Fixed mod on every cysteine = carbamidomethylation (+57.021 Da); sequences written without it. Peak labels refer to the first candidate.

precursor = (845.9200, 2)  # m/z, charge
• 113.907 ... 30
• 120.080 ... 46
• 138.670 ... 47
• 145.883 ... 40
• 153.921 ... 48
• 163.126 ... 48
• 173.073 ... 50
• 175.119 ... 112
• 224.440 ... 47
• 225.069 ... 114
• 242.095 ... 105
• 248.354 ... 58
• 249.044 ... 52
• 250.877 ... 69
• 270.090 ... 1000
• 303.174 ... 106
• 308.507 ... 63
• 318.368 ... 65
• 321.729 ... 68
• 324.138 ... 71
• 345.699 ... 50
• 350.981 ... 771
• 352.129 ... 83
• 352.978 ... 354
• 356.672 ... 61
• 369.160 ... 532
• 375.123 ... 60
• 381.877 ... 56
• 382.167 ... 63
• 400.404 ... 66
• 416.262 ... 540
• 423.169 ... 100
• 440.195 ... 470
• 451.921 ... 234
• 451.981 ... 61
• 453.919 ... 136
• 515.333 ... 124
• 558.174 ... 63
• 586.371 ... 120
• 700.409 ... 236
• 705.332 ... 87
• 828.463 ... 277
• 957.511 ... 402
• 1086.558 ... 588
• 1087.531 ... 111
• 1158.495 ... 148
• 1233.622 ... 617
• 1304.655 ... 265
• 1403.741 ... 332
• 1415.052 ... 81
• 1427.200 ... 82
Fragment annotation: 175.119 y1 +R | 303.174 y2 +Q | 416.262 y3 +L | 515.333 y4 +V | 586.371 y5 +A | 700.409 y6 +N | 828.463 y7 +Q | 957.511 y8 +E | 1086.558 y9 +E | 1233.622 y10 +F | 1304.655 y11 +A | 1403.741 y12 +V | 270.090 b2-H2O | 369.160 b3-H2O | 440.195 b4-H2O | 1158.495 b10-H2O | 120.080 imm(F)
Candidates:
* [+42.0106]-MNVAFEEQNAVLQR - 90%
PTMs: acetylation on the N-terminus; Molecular formula: C72H115N21O24S; Calculated monoisotopic mass: 1689.8145 Da; Mass error: +6.5 ppm; Bond coverage: 12 of 13; Protein: SWI/SNF-related matrix-associated actin-dependent regulator of chromatin subfamily E member 1-related (HMG20B, Q9P0W2); Location: 209-222; Taxon: Homo sapiens; Residues whose order the peaks leave open: M1-N2

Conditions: Sample: Homo sapiens. The peptides come from proteins digested with trypsin. The data were collected using HCD fragmentation.